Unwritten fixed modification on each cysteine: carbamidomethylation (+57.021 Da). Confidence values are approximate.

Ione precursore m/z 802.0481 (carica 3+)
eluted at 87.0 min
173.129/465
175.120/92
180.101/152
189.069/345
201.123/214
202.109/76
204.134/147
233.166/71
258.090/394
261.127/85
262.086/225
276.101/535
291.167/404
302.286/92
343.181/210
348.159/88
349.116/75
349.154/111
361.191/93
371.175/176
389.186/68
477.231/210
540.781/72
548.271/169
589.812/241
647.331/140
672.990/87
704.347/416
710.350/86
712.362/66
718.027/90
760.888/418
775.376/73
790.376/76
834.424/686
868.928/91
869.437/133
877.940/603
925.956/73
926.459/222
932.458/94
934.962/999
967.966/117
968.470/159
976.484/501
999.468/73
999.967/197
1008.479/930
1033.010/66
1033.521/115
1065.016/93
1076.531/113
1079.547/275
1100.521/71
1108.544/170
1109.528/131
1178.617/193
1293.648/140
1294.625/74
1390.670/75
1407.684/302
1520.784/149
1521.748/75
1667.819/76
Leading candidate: GMSIM(ox)NSFINDVFERVAGESGK
Est. probability: 0.99
Mods: oxidation on M5 | Intensity explained: 81% | Bond coverage: 16 of 21 | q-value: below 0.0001 | Protein: Histone H2B (Esi_0037_0094, D7FWI8) | Protein's organism: Ectocarpus siliculosus | Residues whose order the peaks leave open: G1-M2, F13-R15, G18-E19, G21-K22
Peak identities:
- 173.13: int SI-28
- 189.07: b2
- 201.12: int SI
- 204.13: y2
- 258.09: b3-18
- 261.13: int IM(ox)
- 262.09: int M(ox)N
- 276.10: b3
- 291.17: y3
- 348.16: int SIM(ox)
- 349.12: int M(ox)NS
- 361.19: a4
- 371.18: b4-18
- 389.19: b4
- 477.23: y5
- 548.27: y6
- 589.81: y11^2
- 647.33: y7
- 704.35: y13^2
- 710.35: y19^3
- 760.89: y14^2
- 834.42: y15^2
- 868.93: y16-18^2
- 869.44: y16-18^2 iso1
- 877.94: y16^2
- 925.96: y17-18^2
- 934.96: y17^2
- 976.48: y18-64^2
- 999.47: y18-18^2
- 999.97: y18-17^2
- 1008.48: y18^2
- 1065.02: y19^2
- 1076.53: y20-64^2
- 1079.55: y10
- 1108.54: y20^2
- 1178.62: y11
- 1293.65: y12
- 1390.67: y13-17
- 1407.68: y13
- 1520.78: y14

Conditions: Sampled organism(s): Ectocarpus siliculosus. Sample details: strain: Ec32; material: histones from isolated nuclei; extract: acid-extracted histones, SDS-PAGE gel band, protease digest. Enzyme used for proteolysis: trypsin. Acquisition details: instrument Q Exactive HF-X, fragmentation HCD.